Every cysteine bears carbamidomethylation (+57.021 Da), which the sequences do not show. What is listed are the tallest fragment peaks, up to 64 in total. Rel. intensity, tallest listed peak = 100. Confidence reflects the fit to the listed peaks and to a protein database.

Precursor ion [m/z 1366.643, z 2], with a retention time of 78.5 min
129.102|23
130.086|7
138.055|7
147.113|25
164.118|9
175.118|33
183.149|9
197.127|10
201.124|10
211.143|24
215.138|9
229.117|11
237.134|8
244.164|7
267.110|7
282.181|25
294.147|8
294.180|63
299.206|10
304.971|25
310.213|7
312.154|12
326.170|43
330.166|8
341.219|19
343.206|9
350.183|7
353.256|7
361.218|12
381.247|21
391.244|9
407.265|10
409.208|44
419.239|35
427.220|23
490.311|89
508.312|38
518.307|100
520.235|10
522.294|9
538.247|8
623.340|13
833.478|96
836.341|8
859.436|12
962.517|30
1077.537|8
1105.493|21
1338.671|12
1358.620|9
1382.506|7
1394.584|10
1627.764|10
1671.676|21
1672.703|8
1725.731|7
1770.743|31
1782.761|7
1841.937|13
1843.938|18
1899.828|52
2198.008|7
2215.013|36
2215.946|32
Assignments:
* 147.113 = y1+
* 294.180 = y2+
* 407.265 = y3+
* 508.312 = y4+
* 623.340 = y5+
* 833.478 = y7+
* 962.517 = y8+
* 1338.671 = y11+
* 1627.764 = y14+
* 2215.013 = y19+
* 197.127 = b2+
* 310.213 = b3+
* 381.247 = b4+
* 518.307 = b5+
* 859.436 = b8+
* 1105.493 = b10+
* 1394.584 = b13+
* 1671.676 = b15+
* 836.341 = b15++
* 1770.743 = b16+
* 1899.828 = b17+
* 129.102 = y1-H2O+
* 130.086 = y1-NH3+
* 490.311 = y4-H2O+
* 353.256 = a4+
* 183.149 = int PL-CO
* 201.124 = int VE-CO
* 211.143 = int PL
* 215.138 = int TI
* 229.117 = int VE
* 282.181 = int PLA
* 312.154 = int LDT-H2O
* 326.170 = int VEP
* 330.166 = int LDT
* 419.239 = int PLAH
* 427.220 = int PLDT
Proposed sequence: VPLAHPEDMDSSDNYVEPLDTIFK
P(correct): 99%
Alternative assignments: none
Formula: C121H182N28O42S
Calculated monoisotopic mass: 2731.2687 Da
Backbone bonds with an ion: 15 of 23
Protein match: Rho GTPase-activating protein 5 (Arhgap5, P97393)
Protein's organism: Mus musculus

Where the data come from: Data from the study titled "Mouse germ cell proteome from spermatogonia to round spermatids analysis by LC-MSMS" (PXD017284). The biological source of the sample is Mus musculus. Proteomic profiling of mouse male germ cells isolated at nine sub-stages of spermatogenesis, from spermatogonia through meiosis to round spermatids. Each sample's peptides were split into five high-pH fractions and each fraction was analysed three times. Sample conditions: material: male germ cells; time: round spermatids; fraction: fraction 1. For digestion, trypsin was used. These are HCD spectra acquired on Q Exactive HF.